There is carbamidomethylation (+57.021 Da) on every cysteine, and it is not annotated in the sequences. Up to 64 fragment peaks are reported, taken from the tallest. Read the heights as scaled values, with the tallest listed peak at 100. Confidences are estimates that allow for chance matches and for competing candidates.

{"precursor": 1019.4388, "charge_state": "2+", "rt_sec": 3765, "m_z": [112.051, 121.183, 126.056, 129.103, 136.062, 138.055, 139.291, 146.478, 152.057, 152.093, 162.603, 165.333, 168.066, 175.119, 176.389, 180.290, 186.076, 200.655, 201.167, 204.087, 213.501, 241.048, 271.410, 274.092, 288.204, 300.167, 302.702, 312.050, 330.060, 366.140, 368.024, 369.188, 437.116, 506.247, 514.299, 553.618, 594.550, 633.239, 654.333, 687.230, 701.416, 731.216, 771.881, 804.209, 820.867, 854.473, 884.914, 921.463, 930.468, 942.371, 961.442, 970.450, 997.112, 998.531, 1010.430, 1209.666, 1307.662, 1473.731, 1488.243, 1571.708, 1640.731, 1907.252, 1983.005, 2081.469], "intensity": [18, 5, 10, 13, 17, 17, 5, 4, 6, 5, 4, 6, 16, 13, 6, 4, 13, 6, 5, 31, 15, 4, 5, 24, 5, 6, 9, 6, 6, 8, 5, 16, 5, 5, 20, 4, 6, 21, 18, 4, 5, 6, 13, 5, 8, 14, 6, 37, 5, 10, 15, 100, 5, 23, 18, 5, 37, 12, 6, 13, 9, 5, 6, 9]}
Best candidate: GNKS[+79.9663]PS[+79.9663]PPDGSPAATPEIR
Confidence: firm, 99%
Next best: none close
Precursor mass error: +1.2 ppm; Cleavages seen: 8 of 18; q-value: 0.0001; Protein's organism: Homo sapiens; Neutral mass: 2036.863 Da
Ion assignments: 175.119 -> y1; 288.204 -> y2; 300.167 -> b3; 369.188 -> b4-H3PO4; 514.299 -> y4; 633.239 -> b6-H3PO4; 654.333 -> y13++; 731.216 -> b6; 820.867 -> y16-H3PO4++; 854.473 -> y8; 884.914 -> y17-H3PO4++; 942.371 -> b9-H3PO4; 970.450 -> p-H3PO4++; 998.531 -> y10; 1010.430 -> p-H2O++; 1307.662 -> y13; 1473.731 -> y15-H3PO4; 1571.708 -> y15; 1640.731 -> y16-H3PO4

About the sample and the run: The sample originates from Homo sapiens. The sample: material: brain tissue, hippocampal formation; clinical group: Alzheimer's disease (Braak stage III-IV); extract: Fe(III)-IMAC phosphopeptide enrichment. Protein cleavage by trypsin. Fragmentation was carried out by HCD, with Q Exactive HF as the instrument.